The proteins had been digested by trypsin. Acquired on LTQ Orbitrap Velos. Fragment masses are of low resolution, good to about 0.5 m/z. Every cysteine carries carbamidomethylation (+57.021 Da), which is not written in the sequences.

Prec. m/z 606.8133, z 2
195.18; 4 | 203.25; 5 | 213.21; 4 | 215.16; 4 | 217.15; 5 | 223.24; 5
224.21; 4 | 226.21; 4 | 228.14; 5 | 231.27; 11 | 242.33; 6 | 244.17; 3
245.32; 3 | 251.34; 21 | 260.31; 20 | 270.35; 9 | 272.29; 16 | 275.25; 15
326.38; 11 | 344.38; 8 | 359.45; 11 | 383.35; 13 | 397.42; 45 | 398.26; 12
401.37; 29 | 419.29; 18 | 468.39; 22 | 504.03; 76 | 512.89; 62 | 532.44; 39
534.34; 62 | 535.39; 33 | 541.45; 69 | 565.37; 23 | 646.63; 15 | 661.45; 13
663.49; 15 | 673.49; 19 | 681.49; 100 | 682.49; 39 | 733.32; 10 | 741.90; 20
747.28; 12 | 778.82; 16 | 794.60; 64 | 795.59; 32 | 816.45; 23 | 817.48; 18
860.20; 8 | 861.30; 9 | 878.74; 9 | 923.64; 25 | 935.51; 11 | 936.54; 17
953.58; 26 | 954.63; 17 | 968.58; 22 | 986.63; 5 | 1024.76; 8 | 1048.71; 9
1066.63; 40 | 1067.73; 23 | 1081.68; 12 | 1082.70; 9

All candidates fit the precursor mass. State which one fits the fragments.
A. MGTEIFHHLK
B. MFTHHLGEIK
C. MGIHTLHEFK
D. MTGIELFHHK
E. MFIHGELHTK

It is A, MGTEIFHHLK. b and y ions matched to peaks: 15 for A, 5 for B, 7 for C, 6 for D and 3 for E.

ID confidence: firm, 99%
Fragment matches:
242.33  y2-H2O+
260.31  y2+
272.29  b3-H2O+
397.42  y3+
398.26  y3+ isotope
419.29  b4+
512.89  y8++
532.44  b5+
534.34  y4+
541.45  y9++
661.45  b6-H2O+
681.49  y5+
682.49  y5+ isotope
794.60  y6+
795.59  y6+ isotope
816.45  b7+
923.64  y7+
935.51  b8-H2O+
953.58  b8+
954.63  b8+ isotope
1024.76  y8+
1048.71  b9-H2O+
1066.63  b9+
1067.73  b9+ isotope
1081.68  y9+
1082.70  y9+ isotope